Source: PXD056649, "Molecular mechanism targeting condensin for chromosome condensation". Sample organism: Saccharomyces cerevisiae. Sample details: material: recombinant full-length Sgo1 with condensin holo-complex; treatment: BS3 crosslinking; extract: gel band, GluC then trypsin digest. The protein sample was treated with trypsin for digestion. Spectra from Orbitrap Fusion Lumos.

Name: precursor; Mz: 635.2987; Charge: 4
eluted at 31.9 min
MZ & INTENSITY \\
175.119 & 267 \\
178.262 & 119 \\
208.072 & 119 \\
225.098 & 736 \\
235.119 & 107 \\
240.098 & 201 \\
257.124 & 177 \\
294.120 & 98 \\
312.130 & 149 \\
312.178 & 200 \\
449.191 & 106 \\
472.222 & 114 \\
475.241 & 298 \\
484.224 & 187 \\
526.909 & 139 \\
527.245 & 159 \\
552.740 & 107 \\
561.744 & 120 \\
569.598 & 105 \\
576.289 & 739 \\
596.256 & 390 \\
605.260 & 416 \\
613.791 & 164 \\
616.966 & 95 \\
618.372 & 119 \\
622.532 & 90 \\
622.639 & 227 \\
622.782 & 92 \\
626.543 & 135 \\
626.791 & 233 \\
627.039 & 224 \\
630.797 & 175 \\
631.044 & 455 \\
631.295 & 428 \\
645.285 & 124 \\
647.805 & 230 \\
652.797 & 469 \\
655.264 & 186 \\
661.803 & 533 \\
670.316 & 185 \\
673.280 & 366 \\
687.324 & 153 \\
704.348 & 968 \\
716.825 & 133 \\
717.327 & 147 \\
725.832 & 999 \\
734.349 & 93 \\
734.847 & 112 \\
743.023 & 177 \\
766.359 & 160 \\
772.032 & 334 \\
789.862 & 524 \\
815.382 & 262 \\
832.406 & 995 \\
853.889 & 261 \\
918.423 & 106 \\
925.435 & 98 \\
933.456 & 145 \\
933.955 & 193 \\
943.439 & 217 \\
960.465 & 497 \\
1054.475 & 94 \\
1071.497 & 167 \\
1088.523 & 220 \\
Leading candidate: SHSHSHPHSQSLQQQQQTYHR (confident)
Chemical formula: C105H156N40O35 | Precursor mass error: +0.0 ppm | Explained intensity: 84% | Cleavages seen: 15 of 20
Fragment matches:
b13^2 725.832
y6 832.406
y5 704.348
y4 576.289
b2 225.098
b12^2 661.803
b14^2 789.862
y7 960.465
b12-H2O^2 652.797
p-NH3^4 631.044
p-NH3^4 iso1 631.295
b11^2 605.260
b11-H2O^2 596.256
b6 673.280
y19^3 772.032
y3 475.241
y1 175.119
y6-NH3 815.382
b15^2 853.889
y15^3 622.639
y8 1088.523
y7-NH3 943.439
y2 312.178
y15^2 iso1 933.955
b13^3 484.224
b6-H2O 655.264
int. QQ 257.124
y18^3 743.023
p-H2O^4 630.797
y8-NH3 1071.497
b14^3 iso1 527.245
y5-NH3 687.324
b3 312.130
b13-H2O^2 iso1 717.327
y15^2 933.456
b14^3 526.909
b13-H2O^2 716.825
a6 645.285
b10^2 561.744
y7-NH3^2 472.222
b10-H2O^2 552.740
int. HP 235.119
b4 449.191
b15^3 569.598
b3-H2O 294.120